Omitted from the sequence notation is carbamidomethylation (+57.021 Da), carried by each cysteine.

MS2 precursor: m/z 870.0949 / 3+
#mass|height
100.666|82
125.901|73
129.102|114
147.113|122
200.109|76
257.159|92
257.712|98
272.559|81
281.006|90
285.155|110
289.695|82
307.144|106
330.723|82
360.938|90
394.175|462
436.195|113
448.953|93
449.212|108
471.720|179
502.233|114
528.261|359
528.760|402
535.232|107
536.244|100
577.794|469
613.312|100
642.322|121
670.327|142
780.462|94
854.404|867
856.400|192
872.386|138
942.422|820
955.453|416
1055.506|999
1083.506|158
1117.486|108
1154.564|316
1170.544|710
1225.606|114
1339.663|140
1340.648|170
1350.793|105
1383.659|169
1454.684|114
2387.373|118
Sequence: RQVADEGDALVAGGVSQTPSYLSCK, 0.99
Precursor mass error: +1.1 ppm; Explained intensity: 76%; Bonds covered: 14 of 24; Protein match: Betaine--homocysteine S-methyltransferase 1 (BHMT, Q93088); Species: Homo sapiens; Precursor neutral mass: 2607.263 Da; Order taken from the database: R1-D8, P19-S20, Y21-L22
Interpreted peaks: y1-H2O (129.102), y1 (147.113), internal VAGG (285.155), y2 (307.144), y3 (394.175), b8(2+) (436.195), b9(2+) (471.720), b10(2+) (528.261), b10(2+) iso1 (528.760), b11(2+) (577.794), b12(2+) (613.312), y5 (670.327), y7 (854.404), b9 (942.422), y8 (955.453), b10 (1055.506), y9 (1083.506), b11 (1154.564), y10 (1170.544), b12 (1225.606), b14 (1339.663), y13 (1383.659), y14 (1454.684)

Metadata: Species of origin: Homo sapiens. Recorded for this sample: method: Q Exactive, LC-MS/MS. The fragmentation method was HCD.